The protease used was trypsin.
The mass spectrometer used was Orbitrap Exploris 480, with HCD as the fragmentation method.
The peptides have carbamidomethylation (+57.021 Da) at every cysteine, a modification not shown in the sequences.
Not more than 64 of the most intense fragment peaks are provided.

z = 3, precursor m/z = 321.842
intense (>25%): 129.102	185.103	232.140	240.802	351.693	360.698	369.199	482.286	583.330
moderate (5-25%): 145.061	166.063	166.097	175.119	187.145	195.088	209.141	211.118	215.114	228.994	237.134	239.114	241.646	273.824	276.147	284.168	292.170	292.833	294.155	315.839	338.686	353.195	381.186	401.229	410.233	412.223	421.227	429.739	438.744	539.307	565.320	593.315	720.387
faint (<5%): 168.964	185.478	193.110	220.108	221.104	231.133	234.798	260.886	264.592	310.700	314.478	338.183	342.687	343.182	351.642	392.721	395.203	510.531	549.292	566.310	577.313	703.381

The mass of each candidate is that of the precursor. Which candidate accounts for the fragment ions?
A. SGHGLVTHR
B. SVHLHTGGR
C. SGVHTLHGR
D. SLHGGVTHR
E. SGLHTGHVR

(C)
How many b and y ions does each candidate match? 6 for A, 5 for B, 15 for C, 5 for D and 5 for E.

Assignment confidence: 0.99
Explained peaks: b2 at 145.061; y1 at 175.119; y3^2 at 185.103; int HG at 195.088; int VH-CO at 209.141; int HT-CO at 211.118; y2-NH3 at 215.114; int HT-H2O at 221.104; y2 at 232.140; int VH at 237.134; int HT at 239.114; y6^3 at 240.802; y4^2 at 241.646; y7^3 at 273.824; y5^2 at 292.170; y8^3 at 292.833; int GVH at 294.155; precursor-H2O^3 at 315.839; int VHT at 338.183; y6-H2O^2 at 351.693; a4 at 353.195; y6^2 at 360.698; y3 at 369.199; b4 at 381.186; b8^2 at 395.203; y7-H2O^2 at 401.229; y7^2 at 410.233; y8-H2O^2 at 429.739; y8^2 at 438.744; y4 at 482.286; y5-H2O at 565.320; y5-NH3 at 566.310; b6-H2O at 577.313; y5 at 583.330; y6 at 720.387